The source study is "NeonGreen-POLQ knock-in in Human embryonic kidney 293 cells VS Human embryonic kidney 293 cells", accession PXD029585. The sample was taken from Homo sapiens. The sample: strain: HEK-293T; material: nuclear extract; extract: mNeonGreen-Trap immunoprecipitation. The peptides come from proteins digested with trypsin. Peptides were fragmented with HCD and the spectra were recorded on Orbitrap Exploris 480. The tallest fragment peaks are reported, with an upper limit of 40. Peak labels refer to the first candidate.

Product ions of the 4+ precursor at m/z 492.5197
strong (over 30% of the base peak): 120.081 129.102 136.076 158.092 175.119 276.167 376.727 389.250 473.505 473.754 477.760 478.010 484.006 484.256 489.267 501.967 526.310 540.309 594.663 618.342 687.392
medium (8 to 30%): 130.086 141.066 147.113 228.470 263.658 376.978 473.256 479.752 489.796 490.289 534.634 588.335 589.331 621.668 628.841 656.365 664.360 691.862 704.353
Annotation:
175.119 y1+
276.167 y2+
389.250 y3+
526.310 y4+
263.658 y4++
501.967 y12+++
540.309 y13+++
594.663 y14+++
618.342 y15+++
687.392 y11-NH3++
158.092 a2+
136.076 imm(Y)
Plausible peptides:
#1 NAYDIPRRNLLDHLTR, probability 99%
Mods: none
Chemical formula: C85H139N29O25
Theoretical neutral mass: 1966.0497 Da
Precursor error: +0.0 ppm
Matched intensity: 44%
Bond coverage: 8 of 15
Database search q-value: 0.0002
Source protein: Integrator complex subunit 6 (INTS6, Q9UL03)
Protein positions: 543-558
Organism: Homo sapiens
Observed mass: 1966.050 Da
Stretches of unproven order: I5-D12